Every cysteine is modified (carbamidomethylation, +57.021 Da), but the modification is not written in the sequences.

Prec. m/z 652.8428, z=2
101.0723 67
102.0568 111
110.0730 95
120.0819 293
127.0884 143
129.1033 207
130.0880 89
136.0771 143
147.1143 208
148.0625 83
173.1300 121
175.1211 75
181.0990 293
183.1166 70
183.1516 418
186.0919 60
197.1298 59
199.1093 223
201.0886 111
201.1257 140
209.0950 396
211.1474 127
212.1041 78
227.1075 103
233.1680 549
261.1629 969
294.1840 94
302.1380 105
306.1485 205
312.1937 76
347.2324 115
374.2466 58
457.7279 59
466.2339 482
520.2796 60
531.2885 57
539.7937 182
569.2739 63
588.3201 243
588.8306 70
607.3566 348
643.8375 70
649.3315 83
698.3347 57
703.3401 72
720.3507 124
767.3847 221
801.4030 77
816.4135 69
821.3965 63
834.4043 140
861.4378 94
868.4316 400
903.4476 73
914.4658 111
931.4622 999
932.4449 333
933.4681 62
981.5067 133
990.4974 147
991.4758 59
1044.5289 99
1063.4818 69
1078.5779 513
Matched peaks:
y9	1078.5779
y7	868.4316
b2-H2O	209.0950
y5	607.3566
y10++	588.3201
a2	199.1093
y6	767.3847
y1	147.1143
y1-H2O	129.1033
b3-H2O	306.1485
y9++	539.7937
immonium Y	136.0771
y8	981.5067
y3	347.2324
a1	102.0568
b2	227.1075
internal PLT-H2O	294.1840
y1-NH3	130.0880
internal PLT	312.1937
parent-H2O++	643.8375
b5-H2O	520.2796
b6	698.3347
Candidates, best first:
  EPPLTCPYSLK (0.99)
Mods: only the fixed ones
Formula: C59H93N13O18S
Intensity explained: 36%
Bonds covered: 8 of 10
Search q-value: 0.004
Organism: Homo sapiens
Peptide ends: one end was not made by the enzyme

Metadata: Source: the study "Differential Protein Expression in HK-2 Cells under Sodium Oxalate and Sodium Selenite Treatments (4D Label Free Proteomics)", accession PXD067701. The sample material stems from Homo sapiens. Sample conditions: strain: HK-2; material: cells. Enzymatic digestion was performed using trypsin. MS instrument: Q Exactive | fragmentation: HCD.